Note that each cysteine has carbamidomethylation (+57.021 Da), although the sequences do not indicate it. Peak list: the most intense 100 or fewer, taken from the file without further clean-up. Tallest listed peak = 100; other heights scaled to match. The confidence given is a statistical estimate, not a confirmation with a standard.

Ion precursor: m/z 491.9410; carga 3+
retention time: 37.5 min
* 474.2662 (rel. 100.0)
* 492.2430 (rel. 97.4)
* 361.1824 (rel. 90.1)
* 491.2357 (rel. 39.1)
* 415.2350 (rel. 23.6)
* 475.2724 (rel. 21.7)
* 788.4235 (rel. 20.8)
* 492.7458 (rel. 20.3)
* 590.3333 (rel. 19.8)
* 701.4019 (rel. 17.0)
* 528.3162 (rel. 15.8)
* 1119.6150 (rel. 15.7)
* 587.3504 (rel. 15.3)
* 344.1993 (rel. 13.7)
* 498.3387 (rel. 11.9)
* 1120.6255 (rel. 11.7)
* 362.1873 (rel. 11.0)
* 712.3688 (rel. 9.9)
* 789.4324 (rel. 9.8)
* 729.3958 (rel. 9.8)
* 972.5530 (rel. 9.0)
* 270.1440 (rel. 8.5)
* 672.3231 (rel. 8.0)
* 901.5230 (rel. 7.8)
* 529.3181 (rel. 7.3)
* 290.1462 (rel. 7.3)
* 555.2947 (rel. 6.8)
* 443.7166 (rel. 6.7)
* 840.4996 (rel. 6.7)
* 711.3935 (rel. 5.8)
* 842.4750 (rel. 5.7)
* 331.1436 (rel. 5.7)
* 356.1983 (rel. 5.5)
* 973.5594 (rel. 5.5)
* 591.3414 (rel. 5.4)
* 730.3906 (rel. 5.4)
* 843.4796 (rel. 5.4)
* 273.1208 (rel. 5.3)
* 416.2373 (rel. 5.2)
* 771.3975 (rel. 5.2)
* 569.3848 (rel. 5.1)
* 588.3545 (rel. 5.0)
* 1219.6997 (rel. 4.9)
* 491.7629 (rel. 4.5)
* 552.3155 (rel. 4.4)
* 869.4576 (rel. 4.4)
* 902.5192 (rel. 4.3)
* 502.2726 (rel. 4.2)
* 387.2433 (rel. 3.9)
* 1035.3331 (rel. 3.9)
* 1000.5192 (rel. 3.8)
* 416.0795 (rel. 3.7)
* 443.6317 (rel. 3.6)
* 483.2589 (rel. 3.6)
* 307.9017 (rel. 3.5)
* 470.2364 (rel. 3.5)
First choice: GTPVFALSNLLADR (99%)
Explained intensity: 58%
Bond coverage: 9 of 13
Source protein: Response regulator (MXAN_6627, Q1CXX8)
Residues: 280-293
Species: Myxococcus xanthus
Neutral mass: 1472.801 Da
Order taken from the database: G1-V4, D13-R14
Ions assigned: 273.1208 -> y2-NH3 | 290.1462 -> y2 | 344.1993 -> PVF internal | 361.1824 -> y3 | 362.1873 -> y3 isotope | 415.2350 -> PVFA internal | 416.2373 -> PVFA internal isotope | 474.2662 -> y4 | 475.2724 -> y4 isotope | 502.2726 -> b5 | 528.3162 -> PVFAL internal | 529.3181 -> PVFAL internal isotope | 555.2947 -> b6-H2O | 587.3504 -> y5 | 588.3545 -> y5 isotope | 701.4019 -> y6 | 771.3975 -> y7-NH3 | 788.4235 -> y7 | 789.4324 -> y7 isotope | 869.4576 -> b9-H2O | 901.5230 -> y8 | 902.5192 -> y8 isotope | 972.5530 -> y9 | 973.5594 -> y9 isotope | 1119.6150 -> y10 | 1120.6255 -> y10 isotope

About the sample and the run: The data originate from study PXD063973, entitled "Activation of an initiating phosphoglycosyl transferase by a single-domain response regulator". The sample was obtained from Myxococcus xanthus DK 1622. Conditions of this sample: strain: DK1622 background; material: cells. Proteins were subjected to digestion with trypsin. Fragmentation: HCD; instrument: Orbitrap Exploris 480.